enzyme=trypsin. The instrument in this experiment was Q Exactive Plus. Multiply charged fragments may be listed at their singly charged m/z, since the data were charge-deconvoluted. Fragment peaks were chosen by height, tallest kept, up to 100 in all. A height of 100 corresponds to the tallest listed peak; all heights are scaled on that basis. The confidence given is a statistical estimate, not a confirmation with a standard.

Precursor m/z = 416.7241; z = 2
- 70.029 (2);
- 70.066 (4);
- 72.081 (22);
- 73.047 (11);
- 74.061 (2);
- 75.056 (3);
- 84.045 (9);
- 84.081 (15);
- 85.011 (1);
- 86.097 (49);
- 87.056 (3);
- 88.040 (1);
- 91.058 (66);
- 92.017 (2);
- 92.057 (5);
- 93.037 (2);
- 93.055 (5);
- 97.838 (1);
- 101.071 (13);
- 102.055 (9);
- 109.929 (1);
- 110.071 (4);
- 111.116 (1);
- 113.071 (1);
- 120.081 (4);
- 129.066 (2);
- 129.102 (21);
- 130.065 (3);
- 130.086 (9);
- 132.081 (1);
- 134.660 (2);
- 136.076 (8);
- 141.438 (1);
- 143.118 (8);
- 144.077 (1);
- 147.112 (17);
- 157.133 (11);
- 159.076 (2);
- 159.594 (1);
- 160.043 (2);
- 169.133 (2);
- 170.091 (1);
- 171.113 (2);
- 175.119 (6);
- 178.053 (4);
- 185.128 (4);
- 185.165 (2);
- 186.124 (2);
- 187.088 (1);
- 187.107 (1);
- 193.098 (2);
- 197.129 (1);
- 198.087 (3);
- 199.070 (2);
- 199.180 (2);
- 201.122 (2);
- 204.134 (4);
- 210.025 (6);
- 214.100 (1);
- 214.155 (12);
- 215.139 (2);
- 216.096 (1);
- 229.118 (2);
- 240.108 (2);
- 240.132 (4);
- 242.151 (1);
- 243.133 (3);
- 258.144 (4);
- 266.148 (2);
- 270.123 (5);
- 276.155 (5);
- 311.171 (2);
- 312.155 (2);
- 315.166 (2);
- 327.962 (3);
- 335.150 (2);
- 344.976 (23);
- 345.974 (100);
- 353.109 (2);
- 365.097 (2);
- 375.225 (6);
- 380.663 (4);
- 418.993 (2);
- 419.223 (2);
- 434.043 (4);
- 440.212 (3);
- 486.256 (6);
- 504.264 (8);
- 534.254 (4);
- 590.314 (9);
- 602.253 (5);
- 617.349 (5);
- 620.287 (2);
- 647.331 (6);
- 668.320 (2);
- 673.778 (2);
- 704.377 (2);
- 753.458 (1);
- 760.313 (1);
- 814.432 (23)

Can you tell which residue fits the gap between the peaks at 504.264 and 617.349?
Here the gap is 113.085, a match for leucine or isoleucine (L/I) with its residue mass of 113.084.

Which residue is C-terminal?
Lysine [K].

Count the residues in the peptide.
7 residues.

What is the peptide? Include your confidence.
QSLEVEK, probability 99%

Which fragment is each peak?
y1 +K 147.11, y2 +E 276.16, y3 +V 375.23, y4 +E 504.26, y5 +L 617.35, y6 +S 704.38, b2 +QS 216.10, y1-18 129.10, y1-17 130.09, y2-18 258.14, y4-18 486.26, b2-18 198.09, b2-17 199.07, b3-18 311.17, b3-17 312.16, b4-18 440.21, b6-18 668.32, a1 101.07, immonium V 72.08, immonium E-18 84.05, immonium K-17 84.08, immonium L/I 86.10, immonium E 102.06